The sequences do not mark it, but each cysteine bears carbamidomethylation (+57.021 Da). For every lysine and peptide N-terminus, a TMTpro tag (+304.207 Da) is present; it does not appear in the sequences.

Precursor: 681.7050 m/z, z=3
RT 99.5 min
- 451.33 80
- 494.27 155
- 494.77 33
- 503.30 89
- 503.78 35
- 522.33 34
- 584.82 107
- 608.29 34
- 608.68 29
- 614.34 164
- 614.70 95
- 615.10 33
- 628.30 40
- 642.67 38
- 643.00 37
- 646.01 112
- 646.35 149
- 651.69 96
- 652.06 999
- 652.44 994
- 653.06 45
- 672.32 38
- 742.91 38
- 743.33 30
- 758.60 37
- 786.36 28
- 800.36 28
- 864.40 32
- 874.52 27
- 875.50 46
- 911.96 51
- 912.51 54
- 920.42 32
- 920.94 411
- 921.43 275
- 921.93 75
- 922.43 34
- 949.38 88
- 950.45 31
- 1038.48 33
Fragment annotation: 920.94: b14++; 584.82: b8++; 503.30: b2; 628.30: b9++; 742.91: b11++; 1038.48: y9; 874.52: b6-H2O
Match: VVSQSSIYSQTENLIA (tentative)
Neutral mass: 2042.093 Da

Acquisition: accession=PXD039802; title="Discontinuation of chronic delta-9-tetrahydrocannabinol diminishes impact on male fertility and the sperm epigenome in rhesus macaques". The sample was taken from Macaca mulatta. Sample details: run type: fraction series; material: seminal fluid; mixed conditions: pre-THC, moderate THC, heavy THC and post-discontinuation samples plus pooled reference. Proteolytic enzyme: trypsin. The spectra were recorded on Orbitrap Fusion. Low-resolution MS/MS; allow 0.5 m/z on fragment masses.